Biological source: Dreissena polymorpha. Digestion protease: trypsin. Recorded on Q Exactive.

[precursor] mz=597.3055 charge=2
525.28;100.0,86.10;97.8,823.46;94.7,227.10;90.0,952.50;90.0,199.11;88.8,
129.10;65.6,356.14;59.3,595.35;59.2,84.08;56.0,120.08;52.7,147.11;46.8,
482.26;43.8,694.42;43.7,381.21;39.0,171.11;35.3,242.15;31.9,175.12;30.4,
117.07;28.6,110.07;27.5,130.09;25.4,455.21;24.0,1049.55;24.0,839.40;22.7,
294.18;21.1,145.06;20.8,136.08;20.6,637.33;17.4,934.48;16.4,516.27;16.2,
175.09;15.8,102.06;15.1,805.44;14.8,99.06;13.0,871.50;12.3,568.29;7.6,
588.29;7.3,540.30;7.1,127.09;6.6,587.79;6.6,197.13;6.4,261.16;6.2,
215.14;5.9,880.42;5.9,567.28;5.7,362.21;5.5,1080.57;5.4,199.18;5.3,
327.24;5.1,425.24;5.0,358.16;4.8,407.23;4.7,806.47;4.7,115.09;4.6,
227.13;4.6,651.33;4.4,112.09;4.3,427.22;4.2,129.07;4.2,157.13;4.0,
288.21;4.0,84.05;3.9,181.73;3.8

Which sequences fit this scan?
#1 GSPEEVLTSFK (almost certain, 99%)

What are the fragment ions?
[(84.05, "immonium E-H2O"), (84.08, "immonium K-NH3"), (86.10, "immonium L/I"), (102.06, "immonium E"), (117.07, "a2"), (120.08, "immonium F"), (129.10, "y1-H2O"), (130.09, "y1-NH3"), (145.06, "b2"), (147.11, "y1"), (197.13, "int. LT-H2O"), (199.11, "int. PE-CO"), (215.14, "int. LT"), (227.10, "int. PE"), (294.18, "y2"), (356.14, "int. PEE"), (358.16, "int. EEV"), (381.21, "y3"), (455.21, "int. PEEV"), (482.26, "y4"), (516.27, "y9-H2O++"), (525.28, "y9++"), (595.35, "y5"), (694.42, "y6"), (805.44, "y7-H2O"), (823.46, "y7"), (934.48, "y8-H2O"), (952.50, "y8"), (1049.55, "y9")]